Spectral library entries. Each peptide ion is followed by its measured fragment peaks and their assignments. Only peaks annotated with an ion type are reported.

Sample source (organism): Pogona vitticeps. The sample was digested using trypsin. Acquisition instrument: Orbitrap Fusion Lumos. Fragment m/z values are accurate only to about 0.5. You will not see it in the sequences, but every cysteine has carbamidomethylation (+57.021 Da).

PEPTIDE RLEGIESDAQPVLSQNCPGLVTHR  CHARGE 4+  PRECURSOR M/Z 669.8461
569.42:26 (b5)
634.86:15 (y11++)
664.49:41 (y6-H2O)
691.55:25 (y12++)
698.46:28 (b6)
779.55:40 (y7)
789.71:72 (y14++)
812.68:28 (b15++)
844.63:16 (y15-H2O++)
888.76:100 (y16++)
900.50:54 (b8)
939.58:23 (y8)
954.56:15 (b9-NH3)
971.55:29 (b9)
1071.62:15 (a10)
1099.55:34 (b10)
1268.58:20 (y11)
Conf.: 0.99

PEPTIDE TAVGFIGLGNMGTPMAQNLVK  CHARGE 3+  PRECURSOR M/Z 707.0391
342.37:11 (y3-NH3)
451.10:48 (y8++)
473.44:17 (y4)
589.56:12 (b6)
601.48:11 (y5)
655.49:17 (y6-NH3)
672.51:34 (y6)
741.57:16 (b8-H2O)
759.53:11 (b8)
803.55:24 (y7)
816.60:14 (b9)
883.52:11 (y8-NH3)
900.59:100 (y8)
930.62:15 (b10)
1001.57:16 (y9)
1040.61:30 (y10-H2O)
1058.62:28 (y10)
Conf.: 0.99

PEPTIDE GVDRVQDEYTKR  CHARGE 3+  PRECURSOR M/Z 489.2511
175.27:5 (y1)
284.45:9 (y4++)
303.37:4 (y2)
404.39:16 (y3)
428.35:6 (b4)
470.56:11 (y7++ or y11+++)
527.43:6 (b5)
567.44:23 (y4)
597.89:11 (y9++)
646.69:20 (b11++ or y10-H2O++)
655.46:100 (b6 or y10++)
678.46:5 (y5-H2O)
696.41:11 (y5)
705.09:2 (y11++)
770.43:25 (b7)
811.47:16 (y6)
882.47:2 (b8-NH3)
899.44:16 (b8)
939.49:3 (y7)
1062.49:2 (b9)
Conf.: 0.99

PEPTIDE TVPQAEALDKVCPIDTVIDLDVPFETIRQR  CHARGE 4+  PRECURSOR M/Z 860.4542
687.46:14 (y11++)
709.91:11 (y18+++)
801.84:51 (y13++)
851.21:17 (y14++)
938.67:25 (y24+++)
976.10:9 (b18++)
1015.76:16 (y17++)
1048.05:36 (y27+++)
1144.46:100 (y19++)
1193.97:42 (y20++)
1257.95:22 (y21++)
1372.01:11 (y23++)
1373.77:10 (y11)
1407.55:11 (y24++)
1471.96:9 (y25++)
1507.54:10 (y26++)
Conf.: 0.99

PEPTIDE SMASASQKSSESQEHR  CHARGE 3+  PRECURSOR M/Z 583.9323
175.16:3 (y1)
191.20:17 (a2)
219.10:10 (b2)
290.16:4 (b3)
312.26:3 (y2)
511.29:9 (y14+++)
569.30:5 (y4)
608.48:3 (y10++)
651.98:15 (y11++)
656.40:8 (y5)
687.48:17 (y12++)
731.01:48 (y13++)
757.64:16 (y14-H2O++)
766.58:100 (y14++)
785.40:3 (y6)
831.93:3 (y15++)
872.48:6 (y7)
959.37:18 (y8)
1087.58:5 (y9)
Conf.: 0.99